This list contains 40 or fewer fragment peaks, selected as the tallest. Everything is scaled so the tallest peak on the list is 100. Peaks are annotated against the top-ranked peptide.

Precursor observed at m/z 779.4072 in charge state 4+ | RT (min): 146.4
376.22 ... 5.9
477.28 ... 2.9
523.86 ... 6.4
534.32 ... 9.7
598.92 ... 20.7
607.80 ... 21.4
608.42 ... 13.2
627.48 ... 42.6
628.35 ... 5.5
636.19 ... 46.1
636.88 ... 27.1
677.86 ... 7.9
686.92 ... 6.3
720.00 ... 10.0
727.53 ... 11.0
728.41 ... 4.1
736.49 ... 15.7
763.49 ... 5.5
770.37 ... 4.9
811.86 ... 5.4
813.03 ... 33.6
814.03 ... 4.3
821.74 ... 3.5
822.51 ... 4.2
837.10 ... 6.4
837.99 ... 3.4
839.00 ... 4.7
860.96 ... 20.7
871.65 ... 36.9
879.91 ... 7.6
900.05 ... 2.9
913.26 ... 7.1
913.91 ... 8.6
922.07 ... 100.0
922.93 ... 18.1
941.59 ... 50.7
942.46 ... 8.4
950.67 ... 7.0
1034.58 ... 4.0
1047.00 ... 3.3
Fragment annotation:
376.22	y1 +K(tmt)
477.28	y2 +T
534.32	y3 +G
523.86	y8++
607.80	y10++ +PA
686.92	y12++ +TG
736.49	y13++ +V
636.19	b3 +(tmt)-NYE
871.65	b14++
922.07	b15++ +T
950.67	b16++ +G
1034.58	b18++ +PA
727.53	y13-H2O++
813.03	b13-H2O++
941.59	b16-H2O++
608.42	a3
Suggested sequence: (tmt)-NYEASVDSLTFSVVTGPAPSQEAGTK(tmt) as its M+1 isotope
Estimated confidence: probable
Lower-ranked matches: none
PTMs: a TMT 6/10/11-plex tag on the N-terminus and a TMT 6/10/11-plex tag on K26
Calculated mass: 3112.5970 Da
Share of listed intensity explained: 61%
Bond coverage: 9 of 25
From protein: Protein-glutamine gamma-glutamyltransferase 2 (TGM2, P21980)
Neutral mass: 3113.600 Da (M+1 peak)
Order not fixed by the main ion series: N1-E3, A4-V13, P17-A18, P19-A23

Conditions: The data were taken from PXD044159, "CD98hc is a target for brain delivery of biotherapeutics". Sample species: Homo sapiens. Protein digestion was performed with trypsin. Instrument and fragmentation method: Orbitrap Fusion, CID. Fragment masses are of low resolution, good to about 0.5 m/z.